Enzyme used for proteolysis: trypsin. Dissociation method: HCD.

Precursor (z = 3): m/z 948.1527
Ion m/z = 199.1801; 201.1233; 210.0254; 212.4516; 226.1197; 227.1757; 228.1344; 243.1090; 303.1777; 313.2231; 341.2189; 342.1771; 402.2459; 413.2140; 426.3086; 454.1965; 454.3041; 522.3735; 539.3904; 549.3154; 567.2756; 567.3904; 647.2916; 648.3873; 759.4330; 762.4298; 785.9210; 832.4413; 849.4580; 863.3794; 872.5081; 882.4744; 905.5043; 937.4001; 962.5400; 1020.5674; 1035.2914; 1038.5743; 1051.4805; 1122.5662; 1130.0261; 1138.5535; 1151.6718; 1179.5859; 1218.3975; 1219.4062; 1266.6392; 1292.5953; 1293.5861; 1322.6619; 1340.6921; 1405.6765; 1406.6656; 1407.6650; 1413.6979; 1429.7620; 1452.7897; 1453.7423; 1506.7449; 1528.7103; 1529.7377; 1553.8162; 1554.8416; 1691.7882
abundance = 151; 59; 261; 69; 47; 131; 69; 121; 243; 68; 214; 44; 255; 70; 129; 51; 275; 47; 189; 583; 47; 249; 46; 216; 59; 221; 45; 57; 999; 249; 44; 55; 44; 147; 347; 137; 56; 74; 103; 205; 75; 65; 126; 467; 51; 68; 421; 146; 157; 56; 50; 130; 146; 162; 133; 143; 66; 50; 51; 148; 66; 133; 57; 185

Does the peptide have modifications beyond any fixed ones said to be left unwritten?
Yes. On the peptide: deamidation on N14 and carbamidomethylation on C18.

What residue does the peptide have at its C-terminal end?
Arginine (R).

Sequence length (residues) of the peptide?
Length: 26 residues.

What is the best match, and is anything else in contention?
LLLGGLPESGTIYN[Deamidated]FSGC[Carbamidomethyl]ISNVFVQR, 99%

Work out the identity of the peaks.
303.18: y2
402.25: y3
549.32: y4
648.39: y5
762.43: y6
849.46: y7
962.54: y8
1122.57: y9
1179.59: y10
1266.64: y11
1413.70: y12
1528.71: y13
1691.79: y14
1138.55: y20++
227.18: b2
454.30: b5
567.39: b6
1038.57: b11
1151.67: b12
1429.76: b14
832.44: y7-NH3
1130.03: y20-NH3++
1020.57: b11-H2O
199.18: a2
426.31: a5
539.39: a6
201.12: IS internal
228.13: VQ internal
341.22: LLGG internal

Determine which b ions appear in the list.
b2, b5, b6, b11, b12 and b14.

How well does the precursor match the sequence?
The computed m/z is 948.1530; the error is therefore -0.3 ppm.

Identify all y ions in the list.
y2, y3, y4, y5, y6, y7, y8, y9, y10, y11, y12, y13, y14 and y20.

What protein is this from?
Laminin subunit alpha-5 (LAMA5, O15230), residues 3244 to 3269.